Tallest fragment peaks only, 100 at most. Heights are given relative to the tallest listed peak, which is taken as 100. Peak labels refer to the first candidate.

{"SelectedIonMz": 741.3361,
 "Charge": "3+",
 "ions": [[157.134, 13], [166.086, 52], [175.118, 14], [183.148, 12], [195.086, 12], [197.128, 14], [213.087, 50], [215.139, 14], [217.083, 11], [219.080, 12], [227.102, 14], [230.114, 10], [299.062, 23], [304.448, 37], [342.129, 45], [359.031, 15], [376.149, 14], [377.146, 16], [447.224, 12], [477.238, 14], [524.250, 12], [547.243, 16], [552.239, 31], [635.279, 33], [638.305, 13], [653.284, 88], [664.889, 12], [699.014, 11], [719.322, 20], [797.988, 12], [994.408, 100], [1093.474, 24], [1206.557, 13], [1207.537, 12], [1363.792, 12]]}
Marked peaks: y1 (166.086) | b2 (195.086) | int(PD) (213.087) | int(AM(ox)) (219.080) | int(PE) (227.102) | int(SAA) (230.114) | int(PED) (342.129) | int(YPD) (376.149) | int(SAAM(ox)) (377.146) | y4 (477.238) | b10(2+) (547.243) | b5 (552.239) | b6-18 (635.279) | b6 (653.284) | b9 (994.408) | b10 (1093.474) | b11 (1206.557)
ID: HGEEVTPEDVLSAAM(ox)YPDVF
Chance of being right: 90%
Elemental formula: C98H144N22O35S
Calculated mass: 2220.9885 Da
Precursor mass error: -0.9 ppm
Matched intensity: 67%
Backbone bonds with an ion: 8 of 19
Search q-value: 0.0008
Organism: Homo sapiens
Measured neutral mass: 2220.986 Da
Peptide ends: one end was not made by the enzyme
Residues whose order the peaks leave open: H1-G2, E3-V5, P7-D9, S12-Y16, P17-V19

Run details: This sample is of Homo sapiens origin. Experimental condition: material: cells; extract: streptavidin pull-down of biotinylated proteins. The sample was digested using trypsin. Data were collected on Q Exactive HF. Fragments with a clear isotope pattern were recalculated as singly charged ions.